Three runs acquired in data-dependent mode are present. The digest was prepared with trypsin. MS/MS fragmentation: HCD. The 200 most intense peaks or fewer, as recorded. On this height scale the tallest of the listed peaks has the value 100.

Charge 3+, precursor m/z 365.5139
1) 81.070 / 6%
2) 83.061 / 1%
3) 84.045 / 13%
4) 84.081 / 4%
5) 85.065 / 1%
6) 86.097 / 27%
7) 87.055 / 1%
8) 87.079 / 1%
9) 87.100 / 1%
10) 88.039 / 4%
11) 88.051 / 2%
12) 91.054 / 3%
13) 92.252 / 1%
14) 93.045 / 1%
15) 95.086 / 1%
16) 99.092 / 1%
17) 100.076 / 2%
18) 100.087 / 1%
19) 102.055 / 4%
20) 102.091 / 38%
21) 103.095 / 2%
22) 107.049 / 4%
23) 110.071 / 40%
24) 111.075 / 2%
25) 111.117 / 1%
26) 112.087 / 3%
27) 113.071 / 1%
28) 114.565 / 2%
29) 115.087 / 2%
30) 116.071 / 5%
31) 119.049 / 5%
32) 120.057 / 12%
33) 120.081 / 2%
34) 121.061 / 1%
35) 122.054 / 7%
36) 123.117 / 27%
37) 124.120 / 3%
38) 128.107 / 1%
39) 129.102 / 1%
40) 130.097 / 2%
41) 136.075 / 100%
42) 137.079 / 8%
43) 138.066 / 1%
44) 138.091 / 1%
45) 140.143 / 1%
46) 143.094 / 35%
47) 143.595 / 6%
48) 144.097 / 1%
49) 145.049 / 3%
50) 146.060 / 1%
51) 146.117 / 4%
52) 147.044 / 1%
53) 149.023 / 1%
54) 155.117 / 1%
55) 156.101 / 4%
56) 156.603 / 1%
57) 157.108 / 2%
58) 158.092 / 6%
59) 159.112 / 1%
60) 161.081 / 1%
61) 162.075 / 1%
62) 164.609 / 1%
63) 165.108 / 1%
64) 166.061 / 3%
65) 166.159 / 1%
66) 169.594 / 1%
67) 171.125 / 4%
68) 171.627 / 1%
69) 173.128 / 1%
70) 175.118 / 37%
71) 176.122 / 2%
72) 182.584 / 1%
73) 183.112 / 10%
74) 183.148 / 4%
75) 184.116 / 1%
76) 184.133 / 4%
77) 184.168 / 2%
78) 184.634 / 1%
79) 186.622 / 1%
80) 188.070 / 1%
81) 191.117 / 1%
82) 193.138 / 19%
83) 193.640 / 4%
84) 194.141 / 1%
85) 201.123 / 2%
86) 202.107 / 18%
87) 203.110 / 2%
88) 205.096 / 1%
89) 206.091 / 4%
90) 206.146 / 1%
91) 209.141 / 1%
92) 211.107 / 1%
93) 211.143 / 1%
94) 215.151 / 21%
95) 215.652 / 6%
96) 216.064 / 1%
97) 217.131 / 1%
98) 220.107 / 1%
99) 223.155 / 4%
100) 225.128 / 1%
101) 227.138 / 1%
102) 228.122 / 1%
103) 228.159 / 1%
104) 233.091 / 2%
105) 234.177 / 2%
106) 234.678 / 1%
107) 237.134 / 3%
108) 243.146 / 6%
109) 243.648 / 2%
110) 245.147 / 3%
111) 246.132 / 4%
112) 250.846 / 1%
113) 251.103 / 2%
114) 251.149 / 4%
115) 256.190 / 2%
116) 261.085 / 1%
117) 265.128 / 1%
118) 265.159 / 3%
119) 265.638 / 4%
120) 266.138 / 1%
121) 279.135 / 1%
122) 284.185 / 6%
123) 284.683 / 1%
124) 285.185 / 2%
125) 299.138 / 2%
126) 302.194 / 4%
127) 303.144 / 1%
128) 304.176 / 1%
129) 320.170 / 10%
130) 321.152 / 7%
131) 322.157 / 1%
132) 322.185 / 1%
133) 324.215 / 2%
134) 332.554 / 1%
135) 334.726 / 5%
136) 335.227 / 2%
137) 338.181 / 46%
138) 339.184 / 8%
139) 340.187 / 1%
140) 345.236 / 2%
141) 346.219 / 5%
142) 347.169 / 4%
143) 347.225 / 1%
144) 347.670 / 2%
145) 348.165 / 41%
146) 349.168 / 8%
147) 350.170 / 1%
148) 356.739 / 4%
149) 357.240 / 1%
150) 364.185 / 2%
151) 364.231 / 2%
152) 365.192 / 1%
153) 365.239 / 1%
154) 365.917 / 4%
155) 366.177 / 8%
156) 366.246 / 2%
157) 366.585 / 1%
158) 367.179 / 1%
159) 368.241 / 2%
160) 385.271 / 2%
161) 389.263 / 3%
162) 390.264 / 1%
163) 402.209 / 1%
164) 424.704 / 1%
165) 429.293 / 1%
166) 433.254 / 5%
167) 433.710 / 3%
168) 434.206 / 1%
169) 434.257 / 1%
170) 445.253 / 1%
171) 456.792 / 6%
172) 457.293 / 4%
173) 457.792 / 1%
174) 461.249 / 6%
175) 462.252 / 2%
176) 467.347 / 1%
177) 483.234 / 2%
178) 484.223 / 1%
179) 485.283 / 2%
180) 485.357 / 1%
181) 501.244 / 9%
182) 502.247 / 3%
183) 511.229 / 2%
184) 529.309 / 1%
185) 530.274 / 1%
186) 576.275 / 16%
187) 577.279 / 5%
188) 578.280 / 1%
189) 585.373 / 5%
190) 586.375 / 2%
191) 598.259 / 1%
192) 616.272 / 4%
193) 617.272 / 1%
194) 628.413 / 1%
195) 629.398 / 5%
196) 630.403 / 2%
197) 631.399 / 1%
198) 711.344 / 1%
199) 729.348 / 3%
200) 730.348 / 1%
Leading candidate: EVHLDYYR
Probability correct: 0.99
Error: +0.6 ppm
Cleavages seen: 6 of 7
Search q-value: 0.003
Interpreted peaks:
m/z 84.045: imm E-H2O
m/z 86.097: imm L/I
m/z 87.100: imm L/I isotope
m/z 88.039: imm D
m/z 102.055: a1
m/z 110.071: imm H
m/z 111.075: imm H isotope
m/z 112.087: imm R-NH3
m/z 136.075: imm Y
m/z 137.079: imm Y isotope
m/z 157.108: y1-H2O
m/z 158.092: y1-NH3
m/z 161.081: y2-NH3 2+
m/z 169.594: y2 2+
m/z 175.118: y1
m/z 176.122: y1 isotope
m/z 201.123: a2
m/z 211.107: b2-H2O
m/z 223.155: int(HL-CO)
m/z 237.134: int(VH)
m/z 251.149: int(HL)
m/z 320.170: y2-H2O
m/z 321.152: y2-NH3
m/z 322.157: y2-NH3 isotope
m/z 338.181: y2
m/z 339.184: y2 isotope
m/z 340.187: y2 2nd isotope
m/z 348.165: b3-H2O
m/z 349.168: b3-H2O isotope
m/z 350.170: b3-H2O 2nd isotope
m/z 366.177: int(HLD)
m/z 367.179: int(HLD) isotope
m/z 424.704: y6-H2O 2+
m/z 433.710: y6 2+
m/z 461.249: b4-H2O
m/z 462.252: b4-H2O isotope
m/z 483.234: y3-H2O
m/z 501.244: y3
m/z 502.247: y3 isotope
m/z 576.275: b5-H2O
m/z 577.279: b5-H2O isotope
m/z 578.280: b5-H2O 2nd isotope
m/z 598.259: y4-H2O
m/z 616.272: y4
m/z 617.272: y4 isotope
m/z 711.344: y5-H2O
m/z 729.348: y5
m/z 730.348: y5 isotope